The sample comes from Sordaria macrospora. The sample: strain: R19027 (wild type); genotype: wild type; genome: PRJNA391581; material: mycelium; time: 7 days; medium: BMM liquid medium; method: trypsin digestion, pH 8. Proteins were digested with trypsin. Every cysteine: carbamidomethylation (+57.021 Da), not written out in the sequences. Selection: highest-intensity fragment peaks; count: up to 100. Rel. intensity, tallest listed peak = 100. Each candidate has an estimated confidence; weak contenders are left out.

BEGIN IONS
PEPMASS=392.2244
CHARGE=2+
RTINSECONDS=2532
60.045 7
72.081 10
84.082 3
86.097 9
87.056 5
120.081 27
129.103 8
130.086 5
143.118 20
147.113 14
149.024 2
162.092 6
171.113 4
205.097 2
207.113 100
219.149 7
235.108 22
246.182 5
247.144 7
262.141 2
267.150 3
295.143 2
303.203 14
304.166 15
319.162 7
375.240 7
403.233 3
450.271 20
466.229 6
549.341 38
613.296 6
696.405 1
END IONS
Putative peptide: SFVFGVK
Posterior probability: 0.99
Competing matches: nothing close
Formula: C39H58N8O9 | Monoisotopic mass: 782.4327 Da | Error: +2.0 ppm | Intensity explained: 80% | Cleavages seen: 6 of 6 | Source protein: Amine oxidase domain-containing protein (SMACR_02507, A0A8S8ZV60) | Species: Sordaria macrospora | Measured neutral mass: 782.434 Da | Peptide ends: one end was not made by the enzyme
Labelled peaks:
- a_1, 60.045
- Imm-V, 72.081
- Imm-K-NH3, 84.082
- Imm-F, 120.081
- y_1-H2O, 129.103
- y_1-NH3, 130.086
- y_1, 147.113
- internal FG, 205.097
- a_2, 207.113
- internal FV-CO, 219.149
- b_2, 235.108
- y_2, 246.182
- internal FV, 247.144
- y_3, 303.203
- internal VFG, 304.166
- internal VFGV, 403.233
- y_4, 450.271
- y_5, 549.341
- y_6, 696.405